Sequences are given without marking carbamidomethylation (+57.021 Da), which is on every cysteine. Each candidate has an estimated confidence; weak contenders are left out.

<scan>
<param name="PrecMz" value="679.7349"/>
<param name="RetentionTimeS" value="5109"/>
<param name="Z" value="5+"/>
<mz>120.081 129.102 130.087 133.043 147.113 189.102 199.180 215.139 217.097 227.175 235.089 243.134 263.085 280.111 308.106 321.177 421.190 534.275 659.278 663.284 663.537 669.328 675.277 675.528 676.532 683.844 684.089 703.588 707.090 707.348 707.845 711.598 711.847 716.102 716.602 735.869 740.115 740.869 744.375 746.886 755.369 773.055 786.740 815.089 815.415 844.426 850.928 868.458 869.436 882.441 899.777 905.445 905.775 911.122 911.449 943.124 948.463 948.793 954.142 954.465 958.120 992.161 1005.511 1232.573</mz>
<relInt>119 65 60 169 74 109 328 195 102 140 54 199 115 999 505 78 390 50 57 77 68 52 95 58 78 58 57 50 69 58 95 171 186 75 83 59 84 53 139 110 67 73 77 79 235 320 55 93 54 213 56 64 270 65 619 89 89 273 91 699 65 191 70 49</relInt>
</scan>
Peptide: CFLLESNSSSVRWQAHCLTLHIYRN[Deamidated]SSK
Certainty: 95%
Other possibilities: none found
Theoretical neutral mass: 3393.6347 Da; Precursor error: +1.0 ppm; Explained intensity: 63%; Bond coverage: 14 of 27
Peak annotations:
120.081  imm F
129.102  y1-H2O
130.087  y1-NH3
133.043  a1
147.113  y1
199.180  int(LL-CO)
215.139  int(LT)
227.175  int(LL)
243.134  int(LE)
280.111  a2
308.106  b2
321.177  y3
421.190  b3
534.275  b4
746.886  y12++
755.369  y6
815.415  y13++
844.426  y21+++
850.928  y14++
868.458  y7
882.441  y22+++
911.449  y23+++
954.465  y24+++
992.161  y25+++
1005.511  y8

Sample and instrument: For digestion, trypsin was used. Spectra were recorded on Orbitrap Exploris 480 using HCD fragmentation.